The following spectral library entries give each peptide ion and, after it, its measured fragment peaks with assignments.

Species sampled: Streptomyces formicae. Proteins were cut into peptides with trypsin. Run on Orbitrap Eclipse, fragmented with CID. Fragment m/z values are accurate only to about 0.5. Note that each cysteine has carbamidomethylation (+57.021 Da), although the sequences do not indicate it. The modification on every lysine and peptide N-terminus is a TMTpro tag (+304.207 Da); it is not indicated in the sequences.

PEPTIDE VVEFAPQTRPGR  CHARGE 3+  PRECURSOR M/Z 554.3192
515.28 / 100 y9(2+)
753.40 / 95
752.88 / 94
752.35 / 90
750.95 / 89
632.42 / 79 b3
751.43 / 53
753.88 / 52
542.51 / 51
406.23 / 48 y7(2+)
666.78 / 47 b9(2+)
505.99 / 44
850.48 / 37 b5
794.40 / 34
751.86 / 31
743.91 / 30 b11(2+)
548.44 / 29 p-H2O(3+)
515.81 / 29
397.70 / 27
545.25 / 27
750.41 / 27
519.18 / 26
811.48 / 25 y7
779.46 / 24 b4
505.32 / 22
545.76 / 22
527.97 / 21
536.30 / 20
629.36 / 18 y11(2+)
329.18 / 17 y3
754.36 / 17
369.20 / 16
744.47 / 15
539.68 / 15
532.99 / 15
469.69 / 14
404.33 / 14 b1
723.29 / 13
493.81 / 13
537.18 / 13
Estimated probability: 0.99

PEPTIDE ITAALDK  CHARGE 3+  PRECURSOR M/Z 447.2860
387.73 / 100 b5(2+)
566.34 / 89 y2
661.41 / 63 b4
331.20 / 35 b4(2+)
340.19 / 27 y3(2+)
388.29 / 24
451.26 / 19 y1
662.37 / 17
431.08 / 17
567.37 / 13 y2 iso1
590.34 / 12 b3
438.23 / 9
409.74 / 7
331.73 / 7
283.64 / 6 y2(2+)
387.16 / 5
548.32 / 5 y2-H2O
229.12 / 5
340.75 / 4
300.16 / 4
375.71 / 4 y4(2+)
679.41 / 4 y3
565.38 / 3
452.31 / 3 y1 iso1
376.21 / 3
343.03 / 3
591.46 / 3 b3 iso1
418.29 / 3 b1
419.17 / 2
429.19 / 2
330.74 / 2
774.48 / 2 b5
436.22 / 2
519.28 / 2 b2
472.22 / 2
717.39 / 2
295.64 / 2
373.71 / 1
660.40 / 1
549.26 / 1 y2-H2O iso1
Estimated probability: 0.99

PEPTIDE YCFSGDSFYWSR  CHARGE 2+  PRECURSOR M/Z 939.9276
845.42 / 100 y6
1723.75 / 90
1034.46 / 82 b6
1724.72 / 55
905.00 / 51
1722.72 / 49
913.86 / 47
890.88 / 42
1721.74 / 39
1411.60 / 34 y11
921.86 / 33
887.39 / 30
1718.76 / 23
1431.62 / 18 b9
899.39 / 18
1649.71 / 18
1104.47 / 18 y9
1720.71 / 17
922.56 / 17
1268.62 / 17 b8
1251.55 / 16 y10
1719.68 / 16
930.96 / 16 p-H2O(2+)
899.82 / 16
468.26 / 16 b1
775.50 / 14 b3
846.51 / 14 y6 iso1
1148.59 / 12
1233.62 / 12 y10-H2O
1035.45 / 12 b6 iso1
628.35 / 11 b2
894.44 / 11
1017.43 / 11 y8
819.53 / 11
862.38 / 10 b4
879.58 / 10
866.59 / 10
918.03 / 10
901.44 / 9 b5-H2O
924.90 / 9
Estimated probability: 0.99